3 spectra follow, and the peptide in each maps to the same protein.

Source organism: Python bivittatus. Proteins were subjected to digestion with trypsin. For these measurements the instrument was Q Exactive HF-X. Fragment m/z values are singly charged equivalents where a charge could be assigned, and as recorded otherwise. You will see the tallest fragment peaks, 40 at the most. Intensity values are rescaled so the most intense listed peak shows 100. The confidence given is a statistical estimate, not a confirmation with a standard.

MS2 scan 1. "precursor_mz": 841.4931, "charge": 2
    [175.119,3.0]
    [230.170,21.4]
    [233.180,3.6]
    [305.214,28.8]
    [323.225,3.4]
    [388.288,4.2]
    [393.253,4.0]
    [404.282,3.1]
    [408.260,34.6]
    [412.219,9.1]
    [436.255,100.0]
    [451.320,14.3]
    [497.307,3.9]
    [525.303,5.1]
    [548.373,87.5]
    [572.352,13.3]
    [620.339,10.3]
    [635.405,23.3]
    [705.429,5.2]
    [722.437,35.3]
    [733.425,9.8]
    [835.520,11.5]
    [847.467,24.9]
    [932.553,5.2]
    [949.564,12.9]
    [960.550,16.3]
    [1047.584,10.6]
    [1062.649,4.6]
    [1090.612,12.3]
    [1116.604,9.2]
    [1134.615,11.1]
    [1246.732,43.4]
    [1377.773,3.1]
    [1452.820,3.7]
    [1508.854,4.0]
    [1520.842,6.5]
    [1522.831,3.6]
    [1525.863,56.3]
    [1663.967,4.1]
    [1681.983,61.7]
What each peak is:
m/z 305.21: whole tag
m/z 408.26: a1
m/z 412.22: int(PSLN)
m/z 436.26: b1
m/z 451.32: y1
m/z 525.30: int(PSLNI)
m/z 548.37: y2
m/z 620.34: b3
m/z 635.41: y3
m/z 705.43: a4
m/z 722.44: y4
m/z 733.43: b4
m/z 835.52: y5
m/z 847.47: b5
m/z 932.55: a6
m/z 949.56: y6
m/z 960.55: b6
m/z 1047.58: b7
m/z 1062.65: y7
m/z 1116.60: b8-H2O
m/z 1134.62: b8
m/z 1246.73: y9
m/z 1681.98: prec
Rank 1: (tmtpro)-MPSLNISSPK(tmtpro) [very high, 99%]

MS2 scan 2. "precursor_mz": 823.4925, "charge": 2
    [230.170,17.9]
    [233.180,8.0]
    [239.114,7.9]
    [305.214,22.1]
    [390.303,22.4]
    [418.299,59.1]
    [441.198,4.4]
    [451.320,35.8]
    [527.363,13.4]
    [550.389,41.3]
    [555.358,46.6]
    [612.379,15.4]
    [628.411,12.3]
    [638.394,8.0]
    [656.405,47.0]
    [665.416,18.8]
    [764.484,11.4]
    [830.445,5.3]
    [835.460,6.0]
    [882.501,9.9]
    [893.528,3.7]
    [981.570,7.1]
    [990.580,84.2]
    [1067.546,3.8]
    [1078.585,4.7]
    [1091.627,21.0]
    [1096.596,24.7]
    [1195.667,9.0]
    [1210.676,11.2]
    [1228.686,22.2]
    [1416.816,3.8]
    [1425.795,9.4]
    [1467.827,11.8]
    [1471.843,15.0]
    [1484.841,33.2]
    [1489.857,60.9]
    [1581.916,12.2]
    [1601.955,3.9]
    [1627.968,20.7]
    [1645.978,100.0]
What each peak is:
m/z 239.11: int(HT)
m/z 305.21: whole tag
m/z 390.30: a1
m/z 418.30: b1
m/z 441.20: int(PEVD)
m/z 451.32: y1
m/z 527.36: a2
m/z 550.39: y2
m/z 555.36: b2
m/z 628.41: a3
m/z 638.39: b3-H2O
m/z 656.41: b3
m/z 665.42: y3
m/z 764.48: y4
m/z 882.50: b5
m/z 893.53: y5
m/z 981.57: b6
m/z 990.58: y6
m/z 1078.59: b7-H2O
m/z 1091.63: y7
m/z 1096.60: b7
m/z 1195.67: b8
m/z 1210.68: y8-H2O
m/z 1228.69: y8
m/z 1645.98: prec
Rank 1: (tmtpro)-LHTPEVDVK(tmtpro) [very high, 99%]

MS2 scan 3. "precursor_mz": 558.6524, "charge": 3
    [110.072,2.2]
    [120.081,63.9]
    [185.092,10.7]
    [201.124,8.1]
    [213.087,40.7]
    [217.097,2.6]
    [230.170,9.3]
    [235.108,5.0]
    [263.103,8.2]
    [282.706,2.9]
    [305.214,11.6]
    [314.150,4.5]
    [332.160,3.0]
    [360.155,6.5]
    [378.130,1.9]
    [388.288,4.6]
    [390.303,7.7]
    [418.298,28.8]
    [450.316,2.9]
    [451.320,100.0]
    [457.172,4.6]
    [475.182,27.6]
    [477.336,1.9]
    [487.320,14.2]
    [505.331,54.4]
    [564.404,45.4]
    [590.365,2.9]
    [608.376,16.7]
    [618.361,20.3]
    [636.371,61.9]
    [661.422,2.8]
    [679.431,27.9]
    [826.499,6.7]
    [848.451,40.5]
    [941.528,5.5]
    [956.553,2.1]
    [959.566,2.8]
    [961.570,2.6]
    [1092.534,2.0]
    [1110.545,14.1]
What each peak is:
m/z 120.08: immonium F
m/z 185.09: int(PD-CO)
m/z 213.09: int(PD)
m/z 235.11: int(DF-CO)
m/z 263.10: int(DF)
m/z 282.71: y2++
m/z 305.21: whole tag
m/z 360.16: int(PDF)
m/z 378.13: int(DFD)
m/z 390.30: a1
m/z 418.30: b1
m/z 451.32: y1
m/z 475.18: int(PDFD)
m/z 477.34: a2
m/z 487.32: b2-H2O
m/z 505.33: b2
m/z 564.40: y2
m/z 608.38: a3
m/z 618.36: b3-H2O
m/z 636.37: b3
m/z 661.42: y3-H2O
m/z 679.43: y3
m/z 826.50: y4
m/z 848.45: b5
m/z 941.53: y5
m/z 1092.53: b7-H2O
m/z 1110.55: b7
Rank 1: (tmtpro)-ISMPDFDLK(tmtpro) [very high, 99%]

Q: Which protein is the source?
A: LOW QUALITY PROTEIN: neuroblast differentiation-associated protein AHNAK-like (LOC103063636, A0A9F5N5L0).